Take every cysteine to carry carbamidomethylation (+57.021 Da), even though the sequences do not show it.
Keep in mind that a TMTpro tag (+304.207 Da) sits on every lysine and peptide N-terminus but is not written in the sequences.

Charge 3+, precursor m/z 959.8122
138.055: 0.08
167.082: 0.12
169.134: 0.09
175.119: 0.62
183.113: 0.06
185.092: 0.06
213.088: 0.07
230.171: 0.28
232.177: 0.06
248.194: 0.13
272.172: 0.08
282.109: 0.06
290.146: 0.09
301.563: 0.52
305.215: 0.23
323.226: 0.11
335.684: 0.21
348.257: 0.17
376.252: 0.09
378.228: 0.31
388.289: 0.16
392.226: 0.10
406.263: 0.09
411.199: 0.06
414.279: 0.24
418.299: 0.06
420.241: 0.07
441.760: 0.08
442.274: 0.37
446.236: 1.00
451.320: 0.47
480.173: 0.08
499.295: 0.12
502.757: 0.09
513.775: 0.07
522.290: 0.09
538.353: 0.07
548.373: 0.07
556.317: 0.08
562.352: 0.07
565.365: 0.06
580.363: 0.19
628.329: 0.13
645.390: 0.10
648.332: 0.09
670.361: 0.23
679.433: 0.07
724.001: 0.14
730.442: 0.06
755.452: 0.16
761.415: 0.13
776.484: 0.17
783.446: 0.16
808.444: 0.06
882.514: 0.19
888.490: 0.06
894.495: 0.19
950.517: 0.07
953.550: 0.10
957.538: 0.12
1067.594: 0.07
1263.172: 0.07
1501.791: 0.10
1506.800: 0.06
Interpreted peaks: 446.236 (y4), 175.119 (y1), 442.274 (b1), 414.279 (a1), 305.215 (intact tag), 670.361 (b5), 335.684 (b5++), 882.514 (b7), 755.452 (a6), 783.446 (b6), 628.329 (y8-H2O++), 499.295 (b2), 392.226 (b6++), 953.550 (b8), 290.146 (y2), 556.317 (b3), 441.760 (b7++), 1067.594 (b9), 1506.800 (b13-H3PO4)
First choice: HGGGGIVANLS(+79.97)EQS(+79.97)LKDGVDR, probability 99%
Monoisotopic mass: 2876.4080 Da | Precursor mass error: +2.4 ppm | Explained intensity: 44% | Backbone bonds with an ion: 11 of 20 | From protein: Protein phosphatase 1 regulatory subunit 7 (Ppp1r7, Q3UM45) | Residues: 35-55 | Observed mass: 2876.415 Da | Residues whose order the peaks leave open: L10-D17, G18-V19

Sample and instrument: The sample was sourced from Mus musculus. Digestion protease: trypsin. Fragmentation: HCD; instrument: Q Exactive HF.